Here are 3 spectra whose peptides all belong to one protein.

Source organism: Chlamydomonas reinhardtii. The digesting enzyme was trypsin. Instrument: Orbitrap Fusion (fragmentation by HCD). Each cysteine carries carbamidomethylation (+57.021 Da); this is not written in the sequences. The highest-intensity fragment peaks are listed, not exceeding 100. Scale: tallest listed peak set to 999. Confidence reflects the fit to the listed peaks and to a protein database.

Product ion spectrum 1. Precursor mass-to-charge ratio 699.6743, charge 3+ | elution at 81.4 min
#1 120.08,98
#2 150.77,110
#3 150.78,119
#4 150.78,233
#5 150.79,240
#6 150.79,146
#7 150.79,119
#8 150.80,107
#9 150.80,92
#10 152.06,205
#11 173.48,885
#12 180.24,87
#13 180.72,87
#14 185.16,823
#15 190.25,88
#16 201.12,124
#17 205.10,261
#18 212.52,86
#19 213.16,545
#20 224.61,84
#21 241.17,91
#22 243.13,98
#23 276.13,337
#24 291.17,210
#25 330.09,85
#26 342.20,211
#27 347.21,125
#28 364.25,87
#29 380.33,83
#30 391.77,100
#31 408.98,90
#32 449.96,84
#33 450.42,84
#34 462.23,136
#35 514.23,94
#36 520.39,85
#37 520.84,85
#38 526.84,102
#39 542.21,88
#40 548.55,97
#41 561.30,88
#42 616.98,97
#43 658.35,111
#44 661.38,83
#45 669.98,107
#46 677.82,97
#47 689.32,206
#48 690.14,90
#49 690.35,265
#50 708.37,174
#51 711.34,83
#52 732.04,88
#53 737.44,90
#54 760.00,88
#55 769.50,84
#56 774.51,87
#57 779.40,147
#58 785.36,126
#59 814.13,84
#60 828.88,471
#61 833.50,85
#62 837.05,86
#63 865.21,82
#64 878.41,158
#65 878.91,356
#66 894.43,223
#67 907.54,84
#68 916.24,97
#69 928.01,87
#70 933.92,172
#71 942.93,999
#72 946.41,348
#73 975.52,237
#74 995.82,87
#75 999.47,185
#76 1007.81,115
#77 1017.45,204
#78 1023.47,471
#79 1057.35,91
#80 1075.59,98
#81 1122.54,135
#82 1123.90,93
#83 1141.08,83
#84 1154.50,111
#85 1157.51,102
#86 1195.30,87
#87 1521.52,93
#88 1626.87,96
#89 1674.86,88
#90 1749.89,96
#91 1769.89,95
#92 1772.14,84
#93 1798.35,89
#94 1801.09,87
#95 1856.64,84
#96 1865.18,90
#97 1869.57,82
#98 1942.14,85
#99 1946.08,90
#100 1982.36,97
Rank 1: VLEVSNTSLHAPCPWDSGK
Match confidence: secure
Identified fragments:
| m/z | ion |
|---|---|
| 291.17 | y3 |
| 689.32 | y6 |
| 946.41 | y8 |
| 1017.45 | y9 |
| 1154.50 | y10 |
| 677.82 | y12^2+ |
| 785.36 | y14^2+ |
| 828.88 | y15^2+ |
| 878.41 | y16^2+ |
| 942.93 | y17^2+ |
| 999.47 | y18^2+ |
| 213.16 | b2 |
| 342.20 | b3 |
| 933.92 | y17-H2O^2+ |
| 185.16 | a2 |
Probable second peptide in the scan: FGAVEDAFVATDR [z=2] - b2 205.10, b3 276.13, y4 462.23, y5 561.30, y6 708.37, y7 779.40, y8 894.43, y9 1023.47, y10 1122.54

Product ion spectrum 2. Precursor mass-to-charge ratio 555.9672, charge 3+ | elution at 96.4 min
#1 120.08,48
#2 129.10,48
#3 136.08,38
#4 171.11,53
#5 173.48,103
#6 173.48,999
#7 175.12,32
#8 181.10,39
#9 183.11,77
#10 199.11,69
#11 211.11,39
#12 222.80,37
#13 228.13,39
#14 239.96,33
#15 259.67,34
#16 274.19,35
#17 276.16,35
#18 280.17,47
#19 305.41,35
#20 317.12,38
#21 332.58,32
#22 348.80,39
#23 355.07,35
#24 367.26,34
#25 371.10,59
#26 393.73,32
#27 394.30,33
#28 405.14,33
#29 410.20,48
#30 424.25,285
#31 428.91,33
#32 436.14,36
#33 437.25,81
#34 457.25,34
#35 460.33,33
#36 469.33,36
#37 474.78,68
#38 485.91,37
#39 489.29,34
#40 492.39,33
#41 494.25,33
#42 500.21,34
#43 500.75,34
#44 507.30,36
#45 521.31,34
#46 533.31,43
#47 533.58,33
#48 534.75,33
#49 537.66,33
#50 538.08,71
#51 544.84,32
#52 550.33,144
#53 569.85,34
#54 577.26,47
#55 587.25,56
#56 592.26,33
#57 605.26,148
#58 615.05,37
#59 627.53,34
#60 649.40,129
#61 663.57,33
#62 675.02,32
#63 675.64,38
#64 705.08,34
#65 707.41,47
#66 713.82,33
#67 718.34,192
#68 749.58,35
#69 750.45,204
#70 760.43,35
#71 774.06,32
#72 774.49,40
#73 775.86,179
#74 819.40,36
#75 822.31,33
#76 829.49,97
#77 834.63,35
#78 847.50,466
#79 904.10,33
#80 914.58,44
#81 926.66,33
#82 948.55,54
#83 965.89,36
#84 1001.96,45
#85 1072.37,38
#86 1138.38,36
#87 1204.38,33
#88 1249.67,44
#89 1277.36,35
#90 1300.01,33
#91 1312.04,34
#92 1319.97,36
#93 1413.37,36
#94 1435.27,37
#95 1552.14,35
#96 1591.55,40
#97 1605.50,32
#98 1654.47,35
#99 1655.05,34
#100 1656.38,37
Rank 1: SM[+15.9949]GEALITPTVIYVR
Match confidence: secure
Identified fragments:
| m/z | ion |
|---|---|
| 175.12 | y1 |
| 274.19 | y2 |
| 437.25 | y3 |
| 550.33 | y4 |
| 649.40 | y5 |
| 750.45 | y6 |
| 847.50 | y7 |
| 424.25 | y7^2+ |
| 948.55 | y8 |
| 474.78 | y8^2+ |
| 605.26 | b6 |
| 718.34 | b7 |
| 819.40 | b8 |
| 533.31 | y4-NH3 |
| 829.49 | y7-H2O |
| 707.41 | y13-H2O^2+ |
| 587.25 | b6-H2O |
| 577.26 | a6 |
| 405.14 | internal M[+15.9949]GEA |
| 136.08 | imm Y |

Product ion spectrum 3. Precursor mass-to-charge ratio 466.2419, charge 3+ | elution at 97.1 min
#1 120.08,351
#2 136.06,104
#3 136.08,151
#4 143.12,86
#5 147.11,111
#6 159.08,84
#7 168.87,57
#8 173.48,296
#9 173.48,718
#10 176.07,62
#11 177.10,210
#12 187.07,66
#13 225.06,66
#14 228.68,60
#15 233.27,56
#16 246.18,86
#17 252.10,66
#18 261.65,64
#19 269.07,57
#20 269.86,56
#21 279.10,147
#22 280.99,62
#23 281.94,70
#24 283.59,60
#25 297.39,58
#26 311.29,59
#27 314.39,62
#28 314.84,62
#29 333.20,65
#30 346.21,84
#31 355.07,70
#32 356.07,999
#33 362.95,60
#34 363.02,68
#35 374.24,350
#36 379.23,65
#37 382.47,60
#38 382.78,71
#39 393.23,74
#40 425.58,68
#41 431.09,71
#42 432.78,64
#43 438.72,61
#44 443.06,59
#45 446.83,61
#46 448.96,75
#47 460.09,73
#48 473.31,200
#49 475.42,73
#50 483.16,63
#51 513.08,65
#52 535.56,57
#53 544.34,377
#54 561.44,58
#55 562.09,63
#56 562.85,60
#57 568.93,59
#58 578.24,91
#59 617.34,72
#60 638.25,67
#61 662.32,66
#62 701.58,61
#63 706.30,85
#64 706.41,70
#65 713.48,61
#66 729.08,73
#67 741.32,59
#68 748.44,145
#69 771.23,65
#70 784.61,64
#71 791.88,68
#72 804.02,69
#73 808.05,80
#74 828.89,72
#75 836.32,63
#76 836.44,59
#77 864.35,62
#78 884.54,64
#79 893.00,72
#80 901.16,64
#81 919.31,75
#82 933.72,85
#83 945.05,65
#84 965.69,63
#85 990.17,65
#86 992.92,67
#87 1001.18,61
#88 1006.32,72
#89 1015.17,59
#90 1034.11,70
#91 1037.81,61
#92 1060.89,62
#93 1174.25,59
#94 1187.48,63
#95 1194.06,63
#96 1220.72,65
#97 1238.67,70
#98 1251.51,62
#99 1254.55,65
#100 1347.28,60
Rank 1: GEYDLAGFAVGAVK
Match confidence: secure
Identified fragments:
| m/z | ion |
|---|---|
| 147.11 | y1 |
| 246.18 | y2 |
| 374.24 | y4 |
| 473.31 | y5 |
| 544.34 | y6 |
| 346.21 | y7^2+ |
| 748.44 | y8 |
| 187.07 | b2 |
| 578.24 | b5 |
| 706.30 | b7 |
| 159.08 | a2 |
| 120.08 | imm F |
| 136.08 | imm Y |

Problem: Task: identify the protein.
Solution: Phosphoribosylformylglycinamidine cyclo-ligase (CHLRE_07g318750v5, A8I6R4).

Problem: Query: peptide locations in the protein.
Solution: GEYDLAGFAVGAVK (185-198), VLEVSNTSLHAPCPWDSGK (233-251), SMGEALITPTVIYVR (252-266).

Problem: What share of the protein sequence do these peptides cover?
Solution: covered=48; length=373 residues; coverage=13%